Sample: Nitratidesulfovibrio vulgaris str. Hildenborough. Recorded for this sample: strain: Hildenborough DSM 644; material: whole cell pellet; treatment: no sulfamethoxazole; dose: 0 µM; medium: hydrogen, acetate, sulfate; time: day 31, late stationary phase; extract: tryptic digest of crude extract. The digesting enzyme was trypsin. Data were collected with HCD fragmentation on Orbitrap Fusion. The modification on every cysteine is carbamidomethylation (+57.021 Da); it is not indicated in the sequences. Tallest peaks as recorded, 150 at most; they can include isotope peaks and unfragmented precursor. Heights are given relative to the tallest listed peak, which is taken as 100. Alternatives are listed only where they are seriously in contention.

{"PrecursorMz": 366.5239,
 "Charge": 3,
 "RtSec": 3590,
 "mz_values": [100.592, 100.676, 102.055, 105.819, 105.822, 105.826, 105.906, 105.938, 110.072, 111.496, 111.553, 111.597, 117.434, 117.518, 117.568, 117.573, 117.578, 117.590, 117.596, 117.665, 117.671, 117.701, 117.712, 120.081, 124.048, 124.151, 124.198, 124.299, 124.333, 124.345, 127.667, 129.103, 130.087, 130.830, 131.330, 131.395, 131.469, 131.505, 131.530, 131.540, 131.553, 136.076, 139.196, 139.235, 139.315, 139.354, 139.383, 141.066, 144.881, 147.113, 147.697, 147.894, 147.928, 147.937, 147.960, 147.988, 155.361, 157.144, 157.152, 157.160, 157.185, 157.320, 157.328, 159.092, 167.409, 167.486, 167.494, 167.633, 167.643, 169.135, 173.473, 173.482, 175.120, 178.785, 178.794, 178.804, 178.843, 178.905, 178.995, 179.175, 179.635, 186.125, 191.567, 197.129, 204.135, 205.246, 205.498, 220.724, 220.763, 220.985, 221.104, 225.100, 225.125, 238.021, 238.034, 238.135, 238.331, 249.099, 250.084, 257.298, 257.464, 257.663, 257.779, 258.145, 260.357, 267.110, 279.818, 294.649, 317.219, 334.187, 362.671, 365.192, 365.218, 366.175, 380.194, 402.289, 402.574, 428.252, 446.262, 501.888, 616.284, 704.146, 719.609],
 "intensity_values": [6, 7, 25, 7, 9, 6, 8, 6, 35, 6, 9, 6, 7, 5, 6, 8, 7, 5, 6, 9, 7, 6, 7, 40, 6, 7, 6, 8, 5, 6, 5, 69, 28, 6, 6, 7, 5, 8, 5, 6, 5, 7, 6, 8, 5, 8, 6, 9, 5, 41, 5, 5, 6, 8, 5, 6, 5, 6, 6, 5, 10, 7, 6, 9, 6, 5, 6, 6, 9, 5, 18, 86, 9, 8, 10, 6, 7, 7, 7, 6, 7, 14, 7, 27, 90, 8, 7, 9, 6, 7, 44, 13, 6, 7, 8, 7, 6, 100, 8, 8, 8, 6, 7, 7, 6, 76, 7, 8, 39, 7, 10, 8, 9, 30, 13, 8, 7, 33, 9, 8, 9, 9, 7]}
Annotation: {"249.10": "b2-18", "204.14": "y2", "267.11": "b2", "129.10": "y1-18", "147.11": "y1", "317.22": "y3", "110.07": "Imm-H", "428.25": "y4-18", "130.09": "y1-17", "102.06": "a1", "186.13": "y2-18", "380.19": "b3", "446.26": "y4", "365.19": "internal HIGG"}
Putative peptide: EHIGGGTELGK (99%)
Molecular formula: C46H76N14O17
Error: -1.3 ppm
Matched intensity: 38%
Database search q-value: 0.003
Protein: Adenylate kinase (adk, Q72AR0)
Protein positions: 37-47
Taxon: Nitratidesulfovibrio vulgaris
Order taken from the database: E1-H2, G4-T7